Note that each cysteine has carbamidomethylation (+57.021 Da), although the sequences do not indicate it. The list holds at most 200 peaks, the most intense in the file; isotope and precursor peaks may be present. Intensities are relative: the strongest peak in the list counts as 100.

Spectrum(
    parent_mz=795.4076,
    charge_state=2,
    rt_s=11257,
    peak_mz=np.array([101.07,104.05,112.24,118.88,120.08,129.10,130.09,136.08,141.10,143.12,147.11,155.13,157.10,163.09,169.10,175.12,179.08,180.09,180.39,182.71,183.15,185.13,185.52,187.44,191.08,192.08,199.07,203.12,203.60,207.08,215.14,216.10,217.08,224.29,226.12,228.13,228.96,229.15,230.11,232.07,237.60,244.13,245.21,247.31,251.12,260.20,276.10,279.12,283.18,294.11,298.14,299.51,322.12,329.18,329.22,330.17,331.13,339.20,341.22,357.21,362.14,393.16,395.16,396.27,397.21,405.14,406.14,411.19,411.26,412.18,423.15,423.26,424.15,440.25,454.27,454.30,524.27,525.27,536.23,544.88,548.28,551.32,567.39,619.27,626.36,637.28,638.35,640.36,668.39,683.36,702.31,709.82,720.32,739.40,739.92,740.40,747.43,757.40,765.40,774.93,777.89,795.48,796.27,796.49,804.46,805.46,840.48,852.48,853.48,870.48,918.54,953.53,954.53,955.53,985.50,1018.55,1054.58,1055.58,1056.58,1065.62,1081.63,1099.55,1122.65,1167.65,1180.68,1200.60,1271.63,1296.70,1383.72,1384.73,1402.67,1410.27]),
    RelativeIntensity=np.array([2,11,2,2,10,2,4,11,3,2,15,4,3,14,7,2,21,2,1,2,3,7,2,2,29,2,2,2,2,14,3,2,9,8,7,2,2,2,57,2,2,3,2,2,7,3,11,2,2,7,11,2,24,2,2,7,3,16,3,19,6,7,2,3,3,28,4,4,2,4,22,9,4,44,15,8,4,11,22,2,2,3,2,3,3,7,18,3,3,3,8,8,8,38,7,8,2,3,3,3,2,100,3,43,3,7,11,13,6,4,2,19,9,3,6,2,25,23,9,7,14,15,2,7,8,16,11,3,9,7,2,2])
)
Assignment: [Carbamyl]-YSELTTLTSQYIK
Probability: 99%
Modified residues: carbamylation on the N-terminus
Formula: C71H112N16O25
Calculated monoisotopic mass: 1588.7985 Da
Precursor error: +1.4 ppm
Protein: Plectin (PLEC, Q15149)
Position in protein: 1460-1472
Taxon: Homo sapiens
Order not shown by the fragments: none
What each peak is: 101.07 (immonium Q), 129.10 (y1-18), 130.09 (y1-17), 136.08 (immonium Y), 147.11 (y1), 179.08 (a1), 180.09 (a1 isotope), 207.08 (b1), 260.20 (y2), 276.10 (b2-18), 294.11 (b2), 330.17 (internal-SEL), 395.16 (a3), 405.14 (b3-18), 406.14 (b3-18 isotope), 423.15 (b3), 423.26 (y3), 424.15 (b3 isotope), 536.23 (b4), 551.32 (y4), 619.27 (b5-18), 637.28 (b5), 638.35 (y5), 683.36 (y12-18^2+), 720.32 (b6-18), 739.40 (y6), 740.40 (y6 isotope), 852.48 (y7), 853.48 (y7 isotope), 953.53 (y8), 954.53 (y8 isotope), 955.53 (y8 2nd isotope), 1054.58 (y9), 1055.58 (y9 isotope), 1056.58 (y9 2nd isotope), 1167.65 (y10), 1296.70 (y11), 1383.72 (y12), 1384.73 (y12 isotope)

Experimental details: Biological source: Homo sapiens. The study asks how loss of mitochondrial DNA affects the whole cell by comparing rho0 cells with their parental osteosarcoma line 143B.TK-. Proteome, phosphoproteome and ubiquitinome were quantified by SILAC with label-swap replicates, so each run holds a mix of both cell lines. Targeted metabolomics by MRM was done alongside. Experimental condition: material: cells; strain: 143B.TK- and its rho0 derivative (mixed); method: SILAC labelling, Q Exactive; silac mix: rho0 cells versus parental 143B.TK- cells. Fragmentation mode: HCD.